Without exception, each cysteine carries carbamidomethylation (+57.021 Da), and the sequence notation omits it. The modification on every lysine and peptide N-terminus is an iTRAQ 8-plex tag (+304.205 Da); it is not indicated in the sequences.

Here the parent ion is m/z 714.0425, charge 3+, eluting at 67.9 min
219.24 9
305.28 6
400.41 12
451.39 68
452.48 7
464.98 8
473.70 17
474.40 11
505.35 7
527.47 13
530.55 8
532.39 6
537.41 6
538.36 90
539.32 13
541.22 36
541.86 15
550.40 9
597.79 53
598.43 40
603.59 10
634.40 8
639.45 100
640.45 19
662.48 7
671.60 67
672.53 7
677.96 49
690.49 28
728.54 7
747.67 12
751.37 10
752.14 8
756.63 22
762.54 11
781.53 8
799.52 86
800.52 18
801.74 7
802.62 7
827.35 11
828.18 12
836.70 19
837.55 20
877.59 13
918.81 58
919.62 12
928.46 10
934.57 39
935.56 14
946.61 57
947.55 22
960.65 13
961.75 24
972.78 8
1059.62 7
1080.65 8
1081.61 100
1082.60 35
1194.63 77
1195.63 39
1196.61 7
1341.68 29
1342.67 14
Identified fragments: 400.41 -> y4^2; 451.39 -> y1; 452.48 -> y1+i; 505.35 -> b2; 530.55 -> y6^2; 532.39 -> b7-H2O^2; 538.36 -> y2; 539.32 -> y2+i; 541.22 -> b7^2; 597.79 -> b8^2; 634.40 -> b3; 639.45 -> y3; 640.45 -> y3+i; 662.48 -> b9-H2O^2; 671.60 -> b9^2; 751.37 -> b10^2; 762.54 -> b4; 781.53 -> y4-H2O; 799.52 -> y4; 800.52 -> y4+i; 836.70 -> b12-H2O^2; 877.59 -> b5; 928.46 -> y5-H2O; 934.57 -> b6; 935.56 -> b6+i; 946.61 -> y5; 947.55 -> y5+i; 1059.62 -> y6; 1081.61 -> b7; 1082.60 -> b7+i; 1194.63 -> b8; 1195.63 -> b8+i; 1341.68 -> b9; 1342.67 -> b9+i
Assignment: SLEQDGFLFCTSK (prob. 99%)
Modifications: only the fixed ones
Chemical formula: C81[13C]14H150N22[15N]2O29S
Calculated monoisotopic mass: 2139.1132 Da
Explained intensity: 70%
Bonds covered: 11 of 12
Protein match: Sp110 nuclear body protein (Sp110, Q3KRF1)
Position in protein: 458-470
Precursor neutral mass: 2139.106 Da

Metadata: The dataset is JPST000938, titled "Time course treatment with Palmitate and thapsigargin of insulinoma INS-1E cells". Organism: Rattus rattus. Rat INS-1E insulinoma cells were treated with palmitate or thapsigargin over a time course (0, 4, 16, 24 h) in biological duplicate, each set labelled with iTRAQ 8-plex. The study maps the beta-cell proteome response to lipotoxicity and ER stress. Recorded for this sample: material: INS-1E insulinoma cells; strain: INS-1E. Enzyme: trypsin. Instrument and fragmentation method: LTQ Orbitrap Velos, CID. Low-resolution MS/MS; allow 0.5 m/z on fragment masses.